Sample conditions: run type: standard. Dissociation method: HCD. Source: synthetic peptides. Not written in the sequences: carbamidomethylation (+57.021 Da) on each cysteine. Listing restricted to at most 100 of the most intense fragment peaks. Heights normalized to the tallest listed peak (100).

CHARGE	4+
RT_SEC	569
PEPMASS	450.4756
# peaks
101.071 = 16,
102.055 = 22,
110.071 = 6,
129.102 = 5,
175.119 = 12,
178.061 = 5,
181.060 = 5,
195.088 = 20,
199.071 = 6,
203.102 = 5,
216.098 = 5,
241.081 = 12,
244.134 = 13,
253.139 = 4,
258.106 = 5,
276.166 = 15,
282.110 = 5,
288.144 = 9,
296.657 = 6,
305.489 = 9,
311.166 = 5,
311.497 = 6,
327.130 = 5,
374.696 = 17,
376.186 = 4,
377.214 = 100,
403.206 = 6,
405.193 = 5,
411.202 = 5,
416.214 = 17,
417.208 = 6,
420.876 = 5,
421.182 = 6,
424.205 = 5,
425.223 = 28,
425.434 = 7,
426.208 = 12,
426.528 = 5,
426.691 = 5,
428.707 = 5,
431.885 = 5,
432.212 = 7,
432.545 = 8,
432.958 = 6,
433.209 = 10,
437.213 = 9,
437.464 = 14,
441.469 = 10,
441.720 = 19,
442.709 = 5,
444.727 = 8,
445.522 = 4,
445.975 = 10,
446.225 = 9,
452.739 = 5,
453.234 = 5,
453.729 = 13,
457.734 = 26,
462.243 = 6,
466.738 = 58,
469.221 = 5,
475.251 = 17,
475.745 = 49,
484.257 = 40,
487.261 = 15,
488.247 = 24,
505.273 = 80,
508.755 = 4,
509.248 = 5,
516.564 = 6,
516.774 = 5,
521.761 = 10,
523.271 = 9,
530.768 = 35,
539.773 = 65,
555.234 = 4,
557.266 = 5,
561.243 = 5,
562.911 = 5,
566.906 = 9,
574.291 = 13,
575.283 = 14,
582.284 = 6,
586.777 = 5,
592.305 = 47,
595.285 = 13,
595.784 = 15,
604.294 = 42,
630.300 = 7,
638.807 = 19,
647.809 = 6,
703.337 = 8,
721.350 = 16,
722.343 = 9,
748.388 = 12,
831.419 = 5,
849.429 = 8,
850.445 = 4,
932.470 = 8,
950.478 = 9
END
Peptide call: GHTRAPQTTQESQTTR
How sure: high, 99%
Mods: none
Monoisotopic mass: 1797.8718 Da
Mass error: +0.8 ppm
Share of listed intensity explained: 68%
Backbone bonds with an ion: 11 of 15
Residues whose order the peaks leave open: G1-H2, T3-A5, P6-Q7
Assignments: 175.119 -> y1 +R, 276.166 -> y2 +T, 377.214 -> y3 +T, 505.273 -> y4 +Q, 253.139 -> y4++, 592.305 -> y5 +S, 296.657 -> y5++, 721.350 -> y6 +E, 638.807 -> y11++, 195.088 -> b2 +GH, 523.271 -> b5 +TRA, 748.388 -> b7 +PQ, 374.696 -> b7++, 849.429 -> b8 +T, 425.223 -> b8++, 950.478 -> b9 +T, 475.745 -> b9++, 539.773 -> b10++ +Q, 604.294 -> b11++ +E, 647.809 -> b12++ +S, 432.212 -> b12+++, 487.261 -> y4-H2O, 488.247 -> y4-NH3, 244.134 -> y4-H2O++, 574.291 -> y5-H2O, 575.283 -> y5-NH3, 288.144 -> y5-NH3++, 703.337 -> y6-H2O, 630.300 -> y11-NH3++, 831.419 -> b8-H2O, 416.214 -> b8-H2O++, 932.470 -> b9-H2O, 466.738 -> b9-H2O++, 530.768 -> b10-H2O++, 595.285 -> b11-H2O++, 595.784 -> b11-NH3++, 445.975 -> precursor-H2O++++, 446.225 -> precursor-NH3++++, 203.102 -> internal TT, 216.098 -> internal SQ, 258.106 -> internal QE, 101.071 -> imm Q, 102.055 -> imm E, 110.071 -> imm H, 432.545 -> b12+++ M+1